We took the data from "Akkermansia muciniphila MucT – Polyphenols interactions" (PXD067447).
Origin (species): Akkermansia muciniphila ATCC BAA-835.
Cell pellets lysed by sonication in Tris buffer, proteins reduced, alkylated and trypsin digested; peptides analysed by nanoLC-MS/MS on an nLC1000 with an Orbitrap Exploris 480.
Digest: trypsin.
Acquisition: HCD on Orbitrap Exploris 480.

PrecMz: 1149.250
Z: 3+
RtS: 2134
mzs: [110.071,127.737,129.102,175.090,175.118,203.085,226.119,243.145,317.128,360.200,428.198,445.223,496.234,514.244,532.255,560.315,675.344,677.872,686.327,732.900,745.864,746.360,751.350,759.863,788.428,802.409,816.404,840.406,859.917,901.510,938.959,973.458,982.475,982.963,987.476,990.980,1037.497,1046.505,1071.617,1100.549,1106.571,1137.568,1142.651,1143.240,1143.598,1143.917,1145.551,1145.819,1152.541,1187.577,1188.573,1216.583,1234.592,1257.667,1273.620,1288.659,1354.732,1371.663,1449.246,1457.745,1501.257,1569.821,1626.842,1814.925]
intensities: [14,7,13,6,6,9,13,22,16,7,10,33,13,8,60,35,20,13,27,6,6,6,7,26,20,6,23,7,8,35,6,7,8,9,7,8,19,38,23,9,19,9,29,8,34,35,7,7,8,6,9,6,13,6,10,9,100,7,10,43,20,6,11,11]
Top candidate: MANKSPNGASYIHFISTGSQPDAGILLDTVNAR
Reliability: confident, 99%
Theoretical neutral mass: 3444.7096 Da | Bonds covered: 21 of 32 | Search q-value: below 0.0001 | Taxon: Akkermansia muciniphila | Order not shown by the fragments: M1-A2, P6-I12, P21-D22, G24-I25, T29-V30, N31-A32
Labelled peaks: 110.071 Imm-H | 175.090 a2 | 175.118 y1 | 203.085 b2 | 226.119 int QP | 243.145 int NK | 317.128 b3 | 360.200 y3 | 428.198 b4-NH3 | 445.223 b4 | 514.244 b5-H2O | 532.255 b5 | 560.315 y5 | 675.344 y6 | 677.872 y13++ | 686.327 b13++ | 732.900 y14-H2O++ | 751.350 b14-NH3++ | 759.863 b14++ | 788.428 y7 | 816.404 b15++ | 859.917 b16++ | 901.510 y8 | 938.959 b18++ | 973.458 b19-H2O++ | 982.475 b19++ | 1037.497 b20-H2O++ | 1046.505 b20++ | 1071.617 y10 | 1106.571 y21++ | 1142.651 y11 | 1143.240 precursor-H2O+++ | 1152.541 b22++ | 1234.592 b12 | 1354.732 y13 | 1457.745 y28++ | 1501.257 y29++ | 1569.821 y15 | 1626.842 y16 | 1814.925 y18